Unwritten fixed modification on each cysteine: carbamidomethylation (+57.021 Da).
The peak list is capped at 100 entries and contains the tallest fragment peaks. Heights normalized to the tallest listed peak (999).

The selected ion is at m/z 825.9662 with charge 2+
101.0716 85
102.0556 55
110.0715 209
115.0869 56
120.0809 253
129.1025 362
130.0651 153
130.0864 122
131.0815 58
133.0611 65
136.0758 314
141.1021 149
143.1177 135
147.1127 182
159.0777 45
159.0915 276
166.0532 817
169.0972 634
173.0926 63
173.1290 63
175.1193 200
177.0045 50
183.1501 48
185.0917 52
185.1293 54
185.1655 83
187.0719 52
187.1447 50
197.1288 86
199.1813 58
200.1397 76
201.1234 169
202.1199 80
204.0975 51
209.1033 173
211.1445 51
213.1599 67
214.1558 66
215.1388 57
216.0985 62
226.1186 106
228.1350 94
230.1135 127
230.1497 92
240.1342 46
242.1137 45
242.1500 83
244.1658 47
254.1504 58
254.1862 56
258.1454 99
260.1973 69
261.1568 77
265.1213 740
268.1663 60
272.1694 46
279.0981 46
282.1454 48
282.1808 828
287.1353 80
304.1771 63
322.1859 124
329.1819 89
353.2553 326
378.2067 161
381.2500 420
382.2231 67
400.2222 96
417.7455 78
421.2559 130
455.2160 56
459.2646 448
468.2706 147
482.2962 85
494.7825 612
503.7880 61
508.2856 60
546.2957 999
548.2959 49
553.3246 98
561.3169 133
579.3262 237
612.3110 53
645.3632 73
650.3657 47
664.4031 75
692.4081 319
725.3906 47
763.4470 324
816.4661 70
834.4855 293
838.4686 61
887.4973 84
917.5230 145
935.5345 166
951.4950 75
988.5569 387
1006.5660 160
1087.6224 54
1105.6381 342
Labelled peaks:
| m/z | ion |
|---|---|
| 102.0556 | y1-CH4SO |
| 110.0715 | imm(H) |
| 131.0815 | SA-CO internal |
| 141.1021 | PA-CO internal |
| 159.0777 | SA internal |
| 166.0532 | y1 |
| 169.0972 | PA internal |
| 173.0926 | AT internal |
| 185.1293 | AI internal |
| 185.1655 | IV-CO internal |
| 197.1288 | VP internal |
| 201.1234 | y2-CH4SO |
| 209.1033 | b2 |
| 213.1599 | IV internal |
| 240.1342 | VSA-H2O internal |
| 258.1454 | VSA internal |
| 265.1213 | y2 |
| 268.1663 | AVP internal |
| 282.1808 | PAL internal |
| 304.1771 | b3-H2O |
| 322.1859 | b3 |
| 378.2067 | y3 |
| 381.2500 | VPAL internal |
| 382.2231 | b8++ |
| 417.7455 | b9++ |
| 421.2559 | b4 |
| 459.2646 | b10-H2O++ |
| 468.2706 | b10++ |
| 482.2962 | y5-CH4SO |
| 494.7825 | b11-H2O++ |
| 503.7880 | b11++ |
| 508.2856 | b5 |
| 546.2957 | y5 |
| 553.3246 | b12++ |
| 561.3169 | b6-H2O |
| 579.3262 | b6 |
| 645.3632 | y6 |
| 692.4081 | b7 |
| 763.4470 | b8 |
| 816.4661 | b9-H2O |
| 834.4855 | b9 |
| 917.5230 | b10-H2O |
| 935.5345 | b10 |
| 988.5569 | b11-H2O |
| 1006.5660 | b11 |
| 1087.6224 | b12-H2O |
| 1105.6381 | b12 |
Best match: HAIVSAIAATAVPALVM[Oxidation]
Probability correct: 0.99
Elemental formula: C74H127N19O21S
Calculated mass: 1649.9175 Da
Intensity explained: 67%
Cleavages seen: 14 of 16
Observed mass: 1649.918 Da
Specificity: one end was not made by the enzyme
Stretches of unproven order: H1-A2, P13-A14

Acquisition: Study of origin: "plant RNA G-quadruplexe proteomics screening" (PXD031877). Species: Arabidopsis thaliana. Proteins were subjected to digestion with trypsin. Measurements were performed with Q Exactive HF-X as the instrument.